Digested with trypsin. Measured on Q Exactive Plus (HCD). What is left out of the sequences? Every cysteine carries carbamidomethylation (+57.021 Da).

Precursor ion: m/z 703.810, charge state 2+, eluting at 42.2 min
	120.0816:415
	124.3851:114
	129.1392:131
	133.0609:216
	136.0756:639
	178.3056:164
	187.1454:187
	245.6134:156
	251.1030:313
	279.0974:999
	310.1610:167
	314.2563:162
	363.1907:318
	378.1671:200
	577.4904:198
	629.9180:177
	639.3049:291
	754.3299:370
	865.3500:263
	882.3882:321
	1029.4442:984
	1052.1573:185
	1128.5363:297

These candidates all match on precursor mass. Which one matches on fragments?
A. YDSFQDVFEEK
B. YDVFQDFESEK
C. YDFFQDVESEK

Answer: B

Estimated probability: 0.99
Fragment matches:
| m/z | ion |
|---|---|
| 363.1907 | y3 |
| 639.3049 | y5 |
| 754.3299 | y6 |
| 882.3882 | y7 |
| 1029.4442 | y8 |
| 1128.5363 | y9 |
| 279.0974 | b2 |
| 378.1671 | b3 |
| 865.3500 | y7-NH3 |
| 251.1030 | a2 |
| 120.0816 | imm. F |
| 136.0756 | imm. Y |